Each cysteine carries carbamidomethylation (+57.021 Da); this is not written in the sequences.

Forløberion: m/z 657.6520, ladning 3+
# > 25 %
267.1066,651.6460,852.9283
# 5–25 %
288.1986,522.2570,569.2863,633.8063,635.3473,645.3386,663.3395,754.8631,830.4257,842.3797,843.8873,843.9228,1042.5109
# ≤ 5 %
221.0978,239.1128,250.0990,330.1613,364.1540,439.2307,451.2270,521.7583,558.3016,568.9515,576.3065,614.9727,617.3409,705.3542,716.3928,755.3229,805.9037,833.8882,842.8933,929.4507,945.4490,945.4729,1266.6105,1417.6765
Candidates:
* EHPVIESHPDNALEDLR (prob. 0.99)
Intensity explained: 83%; Backbone bonds with an ion: 10 of 16; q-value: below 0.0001; Measured neutral mass: 1969.934 Da
Peak labels: {"a2": 239.1128, "b2": 267.1066, "y2": 288.1986, "internal-IES": 330.1613, "b3": 364.1540, "y9++": 521.7583, "b5-H2O": 558.3016, "y15+++": 568.9515, "y15+++ iso1": 569.2863, "b5": 576.3065, "y11++": 633.8063, "prec-H2O+++": 651.6460, "internal-PVIESH": 663.3395, "b6": 705.3542, "y6": 716.3928, "y13++": 754.8631, "y7": 830.4257, "b15++": 842.3797, "y15-H2O++": 843.9228, "y15++": 852.9283, "b8": 929.4507, "y8": 945.4729, "y9": 1042.5109, "y11": 1266.6105}

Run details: The sample was obtained from Homo sapiens. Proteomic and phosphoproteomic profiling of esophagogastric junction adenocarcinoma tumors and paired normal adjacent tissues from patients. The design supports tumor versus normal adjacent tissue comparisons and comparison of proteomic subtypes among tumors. Proteolysis: trypsin. Note that the instrument was autoflex.